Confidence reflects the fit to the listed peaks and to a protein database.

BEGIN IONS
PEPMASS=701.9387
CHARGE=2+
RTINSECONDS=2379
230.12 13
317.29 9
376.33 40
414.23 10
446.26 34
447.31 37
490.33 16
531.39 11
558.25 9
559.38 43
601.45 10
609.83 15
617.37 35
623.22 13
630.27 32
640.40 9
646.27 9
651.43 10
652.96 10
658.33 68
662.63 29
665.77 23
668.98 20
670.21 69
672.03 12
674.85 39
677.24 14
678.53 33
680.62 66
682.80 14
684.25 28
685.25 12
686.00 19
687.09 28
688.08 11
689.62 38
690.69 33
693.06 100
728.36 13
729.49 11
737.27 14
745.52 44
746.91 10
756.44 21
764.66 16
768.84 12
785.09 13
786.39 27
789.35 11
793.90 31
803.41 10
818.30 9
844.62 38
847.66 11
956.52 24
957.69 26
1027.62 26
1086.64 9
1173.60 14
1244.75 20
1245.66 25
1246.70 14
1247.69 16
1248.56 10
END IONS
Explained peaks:
376.33  y(1)
447.31  y(2)
617.37  y(3)
745.52  y(4)
844.62  y(5)
957.69  y(6)
1086.64  y(7)
317.29  b(1)
446.26  b(2)
559.38  b(3)
658.33  b(4)
786.39  b(5)
956.52  b(6)
1027.62  b(7)
640.40  b(4)-H2O
531.39  a(3)
693.06  precursor-H2O++
First choice: (tmt)-SELVQK(ac)AK(tmt)
Estimated probability: 0.99
Other candidates: nothing close
Mods: a TMT 6/10/11-plex tag on the N-terminus, acetylation on K6 and a TMT 6/10/11-plex tag on K8
Theoretical neutral mass: 1401.8597 Da
Precursor error: +2.2 ppm
Share of listed intensity explained: 39%
Source protein: 14-3-3 protein beta/alpha (YWHAB, P31946)
Residues: 6-13
Order taken from the database: none

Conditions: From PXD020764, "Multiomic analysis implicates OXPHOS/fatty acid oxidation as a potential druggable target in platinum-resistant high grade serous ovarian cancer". The sample comes from Homo sapiens. Experimental condition: material: cells; health: high grade serous ovarian cancer; extract: acetyl-lysine peptide enrichment (acetylome); multiplexed conditions: cell line pairs (platinum-sensitive and resistant), carboplatin 8 h, 24 h or vehicle, plus bridge channel. Proteins were cut into peptides with trypsin. Note that the data were acquired on Orbitrap Fusion with CID fragmentation. MS2 resolution: low (0.5 m/z tolerance).